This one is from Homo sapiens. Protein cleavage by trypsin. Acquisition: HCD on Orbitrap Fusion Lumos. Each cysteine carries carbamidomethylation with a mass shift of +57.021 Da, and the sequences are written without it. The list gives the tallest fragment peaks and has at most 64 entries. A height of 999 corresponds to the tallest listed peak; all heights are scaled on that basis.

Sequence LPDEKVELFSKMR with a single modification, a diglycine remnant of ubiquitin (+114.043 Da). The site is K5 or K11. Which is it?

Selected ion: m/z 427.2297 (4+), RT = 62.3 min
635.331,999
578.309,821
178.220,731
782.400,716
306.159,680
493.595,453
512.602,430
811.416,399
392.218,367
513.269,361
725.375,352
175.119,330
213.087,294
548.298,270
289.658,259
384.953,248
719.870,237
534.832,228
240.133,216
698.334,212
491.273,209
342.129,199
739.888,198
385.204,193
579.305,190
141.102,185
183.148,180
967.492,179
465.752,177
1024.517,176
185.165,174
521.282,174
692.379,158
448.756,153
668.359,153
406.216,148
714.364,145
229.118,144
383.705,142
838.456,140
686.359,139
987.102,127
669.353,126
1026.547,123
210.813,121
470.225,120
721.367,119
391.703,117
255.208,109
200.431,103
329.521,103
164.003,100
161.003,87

Compatible with y4 at 635.331, y5 at 782.400 and b7 at 811.416: K11. Not compatible: K5. The peptide is LPDEKVELFSK(+114.04)MR, with the modification on K11.

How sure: 99%
Identified fragments: [(175.119, "y1"), (183.148, "a2"), (306.159, "y2"), (342.129, "int PDE"), (391.703, "y5^2"), (406.216, "b7^2"), (470.225, "int PDEK"), (548.298, "y3"), (635.331, "y4"), (698.334, "int PDEKVE"), (782.400, "y5"), (811.416, "b7"), (1024.517, "y7")]